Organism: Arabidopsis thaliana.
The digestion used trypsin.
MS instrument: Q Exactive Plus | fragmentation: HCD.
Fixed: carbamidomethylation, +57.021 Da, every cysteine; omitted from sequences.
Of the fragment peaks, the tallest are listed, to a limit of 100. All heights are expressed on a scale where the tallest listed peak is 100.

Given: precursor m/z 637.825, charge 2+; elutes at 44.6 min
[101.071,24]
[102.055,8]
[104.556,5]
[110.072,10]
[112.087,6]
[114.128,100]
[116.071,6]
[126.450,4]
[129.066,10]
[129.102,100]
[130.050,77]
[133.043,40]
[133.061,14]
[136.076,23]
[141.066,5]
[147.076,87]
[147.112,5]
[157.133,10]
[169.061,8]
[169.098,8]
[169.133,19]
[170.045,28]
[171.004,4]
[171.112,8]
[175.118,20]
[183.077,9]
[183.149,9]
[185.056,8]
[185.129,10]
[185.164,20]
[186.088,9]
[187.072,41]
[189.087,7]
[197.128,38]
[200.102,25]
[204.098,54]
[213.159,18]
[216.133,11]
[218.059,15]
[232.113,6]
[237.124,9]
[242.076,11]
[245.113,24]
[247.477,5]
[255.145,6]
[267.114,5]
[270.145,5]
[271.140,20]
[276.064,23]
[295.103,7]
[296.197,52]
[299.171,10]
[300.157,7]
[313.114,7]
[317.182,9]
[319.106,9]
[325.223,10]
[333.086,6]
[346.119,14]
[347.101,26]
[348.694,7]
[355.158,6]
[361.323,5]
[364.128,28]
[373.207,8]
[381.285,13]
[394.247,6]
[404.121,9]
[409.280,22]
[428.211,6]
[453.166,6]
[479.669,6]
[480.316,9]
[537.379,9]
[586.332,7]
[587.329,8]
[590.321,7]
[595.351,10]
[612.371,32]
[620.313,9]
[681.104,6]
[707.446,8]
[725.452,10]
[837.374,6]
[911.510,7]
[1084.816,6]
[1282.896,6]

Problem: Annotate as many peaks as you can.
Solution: y(1) +Q 147.076, y(2) +G 204.098, y(3) +C 364.128, b(2) +TS 189.087, b(3) +K 317.182, b(6) +PVV 612.371, b(7) +I 725.452, b(9) +AD 911.510, y(1)-H2O 129.066, y(1)-NH3 130.050, y(2)-H2O 186.088, y(2)-NH3 187.072, y(3)-H2O 346.119, y(3)-NH3 347.101, b(3)-H2O 299.171, b(3)-NH3 300.157, b(6)-NH3 595.351, b(7)-H2O 707.446, int PVV 296.197, int KPV 325.223, int DCG 333.086, int ADCG 404.121, int PVVI 409.280, int PVVIA 480.316, imm(Q) 101.071, imm(C(cam)) 133.043

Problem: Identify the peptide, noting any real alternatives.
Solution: TSKPVVIADCGQ [99%]

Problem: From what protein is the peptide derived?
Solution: Peptidyl-prolyl cis-trans isomerase CYP19-1 (CYP19-1, Q38900), residues 160 to 171.

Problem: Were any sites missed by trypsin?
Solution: The peptide contains none.

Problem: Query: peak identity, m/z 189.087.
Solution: m/z 189.087: b(2), the first 2 residues (TS), charge 1+.

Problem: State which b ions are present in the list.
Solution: b2, b3, b6, b7 and b9.